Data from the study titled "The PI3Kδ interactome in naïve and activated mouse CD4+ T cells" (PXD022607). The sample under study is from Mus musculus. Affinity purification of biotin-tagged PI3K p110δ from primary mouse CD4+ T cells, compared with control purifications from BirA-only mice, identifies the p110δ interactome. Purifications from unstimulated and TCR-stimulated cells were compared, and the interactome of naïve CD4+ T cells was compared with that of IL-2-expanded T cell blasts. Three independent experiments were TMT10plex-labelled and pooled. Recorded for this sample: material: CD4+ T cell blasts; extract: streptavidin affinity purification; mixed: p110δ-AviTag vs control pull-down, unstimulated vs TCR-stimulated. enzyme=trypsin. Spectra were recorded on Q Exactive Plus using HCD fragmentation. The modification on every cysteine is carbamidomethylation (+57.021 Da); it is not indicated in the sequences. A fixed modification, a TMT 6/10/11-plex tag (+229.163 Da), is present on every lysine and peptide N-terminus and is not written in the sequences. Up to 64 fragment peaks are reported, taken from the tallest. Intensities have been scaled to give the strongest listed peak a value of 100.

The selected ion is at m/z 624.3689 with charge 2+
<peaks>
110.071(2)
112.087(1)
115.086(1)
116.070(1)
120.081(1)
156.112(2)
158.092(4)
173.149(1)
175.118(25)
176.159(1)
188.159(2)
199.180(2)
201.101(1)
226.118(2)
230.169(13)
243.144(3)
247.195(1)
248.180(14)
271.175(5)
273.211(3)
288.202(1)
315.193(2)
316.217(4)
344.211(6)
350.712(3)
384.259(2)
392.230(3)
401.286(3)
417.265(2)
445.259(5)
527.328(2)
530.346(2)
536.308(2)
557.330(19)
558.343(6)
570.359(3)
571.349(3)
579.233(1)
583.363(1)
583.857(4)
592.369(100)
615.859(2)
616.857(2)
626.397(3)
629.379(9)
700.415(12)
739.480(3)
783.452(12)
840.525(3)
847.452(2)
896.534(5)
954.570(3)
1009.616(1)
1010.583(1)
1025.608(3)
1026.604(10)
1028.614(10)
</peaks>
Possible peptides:
1) NTLAAM(ox)LIR (confident, 99%)
Modified residues: oxidation on M6 | Calculated mass: 1246.7270 Da | Error: -3.0 ppm | Intensity explained: 68% | Backbone bonds with an ion: 8 of 8 | Precursor neutral mass: 1246.723 Da | Stretches of unproven order: none
What each peak is: 175.118 (y(1)+); 288.202 (y(2)+); 401.286 (y(3)+); 344.211 (b(1)+); 445.259 (b(2)+); 558.343 (b(3)+); 629.379 (b(4)+); 700.415 (b(5)+); 847.452 (b(6)+); 158.092 (y(1)-NH3+); 271.175 (y(2)-NH3+); 384.259 (y(3)-NH3+); 626.397 (y(6)-CH4SO+); 739.480 (y(7)-CH4SO+); 840.525 (y(8)-CH4SO+); 783.452 (b(6)-CH4SO+); 896.534 (b(7)-CH4SO+); 1009.616 (b(8)-CH4SO+); 316.217 (a(1)+); 417.265 (a(2)+); 530.346 (a(3)+); 592.369 (prec-CH4SO++); 615.859 (prec-NH3++); 112.087 (imm R-NH3); 230.169 (tag ion)